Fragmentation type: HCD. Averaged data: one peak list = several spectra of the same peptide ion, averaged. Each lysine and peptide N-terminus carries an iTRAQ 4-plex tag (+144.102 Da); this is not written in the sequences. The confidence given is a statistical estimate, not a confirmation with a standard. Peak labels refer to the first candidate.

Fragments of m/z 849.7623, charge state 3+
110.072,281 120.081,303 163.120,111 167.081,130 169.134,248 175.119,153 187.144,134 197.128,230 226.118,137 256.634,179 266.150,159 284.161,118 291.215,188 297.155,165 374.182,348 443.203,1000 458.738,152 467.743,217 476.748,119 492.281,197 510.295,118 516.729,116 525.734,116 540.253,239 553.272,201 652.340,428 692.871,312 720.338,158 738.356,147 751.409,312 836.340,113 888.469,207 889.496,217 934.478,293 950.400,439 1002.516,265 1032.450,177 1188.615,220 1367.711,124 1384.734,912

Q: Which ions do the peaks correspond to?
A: 110.072 immonium H, 120.081 immonium F, 169.134 internal PV-CO, 175.119 y1, 197.128 internal PV, 266.150 internal PVS-H2O, 284.161 internal PVS, 374.182 b3, 443.203 b4-H3PO4, 510.295 internal PPTIT, 540.253 b5-H3PO4, 553.272 y5, 652.340 y6, 692.871 y13^2, 738.356 b7-H3PO4, 751.409 y7, 836.340 b7, 888.469 y8, 1002.516 y9, 1032.450 b9-H2O, 1188.615 y11, 1367.711 y13-NH3, 1384.734 y13

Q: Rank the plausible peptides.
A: GGDS(ph)PPTITIPVSVNHVVSGSFR (prob. 98%)

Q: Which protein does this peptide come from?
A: Xin actin-binding repeat-containing protein 2 (Xirp2, Q4U4S6), residues 2971 to 2993.

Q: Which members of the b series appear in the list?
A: b3 and b7.

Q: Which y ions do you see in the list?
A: y1, y5, y6, y7, y8, y9, y11 and y13.

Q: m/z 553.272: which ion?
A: m/z 553.272 represents y5, namely the last 5 residues (SGSFR), charge 1+.